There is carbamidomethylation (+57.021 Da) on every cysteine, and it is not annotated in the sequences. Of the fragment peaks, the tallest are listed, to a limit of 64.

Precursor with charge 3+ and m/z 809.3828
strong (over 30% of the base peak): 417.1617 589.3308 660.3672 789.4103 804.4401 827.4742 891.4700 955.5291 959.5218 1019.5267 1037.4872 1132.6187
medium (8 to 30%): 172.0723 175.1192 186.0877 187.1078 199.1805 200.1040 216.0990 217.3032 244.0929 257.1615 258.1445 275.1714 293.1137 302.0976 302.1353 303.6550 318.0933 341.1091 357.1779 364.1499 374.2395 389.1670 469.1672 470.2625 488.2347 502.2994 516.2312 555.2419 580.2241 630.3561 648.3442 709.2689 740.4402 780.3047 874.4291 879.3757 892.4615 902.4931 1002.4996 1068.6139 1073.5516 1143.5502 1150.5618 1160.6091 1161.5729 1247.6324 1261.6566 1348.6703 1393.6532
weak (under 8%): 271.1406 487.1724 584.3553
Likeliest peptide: VSDDVYEAAQTSSNGLEASQVQK 99%
Mods: none
Molecular formula: C100H160N28O42
Mass error: +0.9 ppm
Share of listed intensity explained: 39%
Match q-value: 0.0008
Species: Streptococcus mutans
Stretches of unproven order: V1-S2, E7-A8, A9-Q10, Q22-K23
Matched peaks:
y7	789.4103
y6	660.3672
b4	417.1617
y9	959.5218
y5	589.3308
int SDD	318.0933
y12	1247.6324
y2-NH3	258.1445
y10	1073.5516
y2	275.1714
y3	374.2395
y8	902.4931
y2-H2O	257.1615
a5	488.2347
int YEA	364.1499
b5	516.2312
y13	1348.6703
b2	187.1078
y17^2	874.4291
y4	502.2994
b8	879.3757
b3	302.1353
a4	389.1670
int AAQ	271.1406

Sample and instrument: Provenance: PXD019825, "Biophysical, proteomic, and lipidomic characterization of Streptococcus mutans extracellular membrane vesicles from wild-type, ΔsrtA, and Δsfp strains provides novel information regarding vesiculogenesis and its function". Species of origin: Streptococcus mutans serotype C. Recorded for this sample: material: cytoplasmic membrane; medium: Terleckyj defined medium; genotype: wild type. Proteins were cut into peptides with trypsin. Instrument of acquisition: Q Exactive HF.